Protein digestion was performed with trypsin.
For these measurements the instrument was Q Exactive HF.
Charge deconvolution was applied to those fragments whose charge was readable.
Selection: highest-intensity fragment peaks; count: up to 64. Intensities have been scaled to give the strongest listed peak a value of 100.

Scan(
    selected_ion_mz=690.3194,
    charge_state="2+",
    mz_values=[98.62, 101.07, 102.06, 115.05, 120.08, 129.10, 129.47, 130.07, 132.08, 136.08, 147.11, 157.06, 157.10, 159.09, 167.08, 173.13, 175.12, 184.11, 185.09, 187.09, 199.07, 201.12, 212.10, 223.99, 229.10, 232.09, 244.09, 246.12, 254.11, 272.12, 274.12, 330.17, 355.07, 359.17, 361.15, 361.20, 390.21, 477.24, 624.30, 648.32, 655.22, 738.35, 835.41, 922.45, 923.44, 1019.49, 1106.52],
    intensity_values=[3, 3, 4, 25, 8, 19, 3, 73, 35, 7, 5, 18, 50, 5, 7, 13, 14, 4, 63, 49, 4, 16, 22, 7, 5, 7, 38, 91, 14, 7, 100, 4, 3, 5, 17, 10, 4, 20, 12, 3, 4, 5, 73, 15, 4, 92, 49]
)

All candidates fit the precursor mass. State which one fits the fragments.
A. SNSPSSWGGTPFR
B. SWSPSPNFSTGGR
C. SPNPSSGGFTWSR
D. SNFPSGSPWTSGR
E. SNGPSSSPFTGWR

Candidate B: SWSPSPNFSTGGR. In terms of matched b and y ions, the counts are 1 for A, 11 for B, 2 for C, 1 for D and 2 for E.

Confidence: firm
Annotated peaks:
274.12	b2
1019.49	y10
246.12	a2
835.41	y8
185.09	internal SP
157.10	internal SP-CO
1106.52	y11
115.05	internal GG
212.10	internal PN
477.24	y5
361.15	b3
922.45	y9
175.12	y1
254.11	internal SPS-H2O
624.30	y6
120.08	imm(F)
272.12	internal SPS
167.08	internal SP-H2O
738.35	y7
159.09	imm(W)
359.17	internal PNF
390.21	y4
184.11	internal PN-CO